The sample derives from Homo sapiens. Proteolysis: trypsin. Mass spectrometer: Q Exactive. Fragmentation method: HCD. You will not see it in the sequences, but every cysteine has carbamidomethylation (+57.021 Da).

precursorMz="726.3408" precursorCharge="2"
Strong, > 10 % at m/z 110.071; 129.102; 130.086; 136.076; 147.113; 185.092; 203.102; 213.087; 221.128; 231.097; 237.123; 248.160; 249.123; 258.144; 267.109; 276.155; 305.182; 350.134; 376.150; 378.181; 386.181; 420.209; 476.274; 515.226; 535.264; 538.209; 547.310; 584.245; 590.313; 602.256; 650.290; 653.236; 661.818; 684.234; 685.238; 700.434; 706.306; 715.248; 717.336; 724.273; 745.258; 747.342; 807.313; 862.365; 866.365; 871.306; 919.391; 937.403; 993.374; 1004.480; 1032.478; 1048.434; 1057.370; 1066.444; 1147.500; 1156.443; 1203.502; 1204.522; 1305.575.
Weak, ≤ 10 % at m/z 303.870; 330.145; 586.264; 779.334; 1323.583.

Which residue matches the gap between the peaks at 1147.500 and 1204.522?
Subtraction gives 57.022, which matches the residue mass of glycine (G) (57.021).

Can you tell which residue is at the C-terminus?
K, that is, lysine.

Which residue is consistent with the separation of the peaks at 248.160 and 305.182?
Delta = 57.022; match: glycine (G) (residue mass 57.021).

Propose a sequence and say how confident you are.
EFRGQEN(+0.98)GLDGTK (very high, 99%)

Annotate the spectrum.
mz,ion
147.113,y1
248.160,y2
305.182,y3
420.209,y4
590.313,y6
661.818,y12++
747.342,b6
862.365,b7
919.391,b8
1032.478,b9
1147.500,b10
1204.522,b11
1305.575,b12
129.102,y1-H2O
130.086,y1-NH3
249.123,a2
1004.480,a9
717.336,parent-H2O++